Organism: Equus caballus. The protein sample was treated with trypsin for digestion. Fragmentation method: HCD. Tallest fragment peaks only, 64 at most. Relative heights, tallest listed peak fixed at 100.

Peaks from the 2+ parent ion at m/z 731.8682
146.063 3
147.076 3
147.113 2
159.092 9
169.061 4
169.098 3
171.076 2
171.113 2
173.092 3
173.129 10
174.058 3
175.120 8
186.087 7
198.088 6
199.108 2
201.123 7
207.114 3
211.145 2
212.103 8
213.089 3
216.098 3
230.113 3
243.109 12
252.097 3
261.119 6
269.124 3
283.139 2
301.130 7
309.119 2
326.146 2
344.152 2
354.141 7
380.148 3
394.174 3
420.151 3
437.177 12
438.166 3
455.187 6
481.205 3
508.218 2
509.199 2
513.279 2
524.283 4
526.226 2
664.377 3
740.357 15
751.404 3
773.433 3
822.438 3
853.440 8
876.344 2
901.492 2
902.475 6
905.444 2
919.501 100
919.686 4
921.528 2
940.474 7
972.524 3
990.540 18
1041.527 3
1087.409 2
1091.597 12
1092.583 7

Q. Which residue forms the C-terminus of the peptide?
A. That is glutamine (Q).

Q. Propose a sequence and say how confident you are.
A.
- EGGQTAPASTRLFQ, probability 0.99

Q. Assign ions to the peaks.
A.
147.076 → y1+
664.377 → y5+
751.404 → y6+
822.438 → y7+
919.501 → y8+
990.540 → y9+
1091.597 → y10+
901.492 → y8-H2O+
902.475 → y8-NH3+
972.524 → y9-H2O+
169.061 → b2-H2O+
354.141 → b4-H2O+
455.187 → b5-H2O+
526.226 → b6-H2O+
216.098 → a3+
169.098 → internal AP
173.092 → internal TA
186.087 → internal GQ
212.103 → internal QT-H2O
230.113 → internal QT
243.109 → internal GGQ
513.279 → internal PASTR

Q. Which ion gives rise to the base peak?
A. m/z 919.501: y8+, the last 8 residues (PASTRLFQ), charge 1+.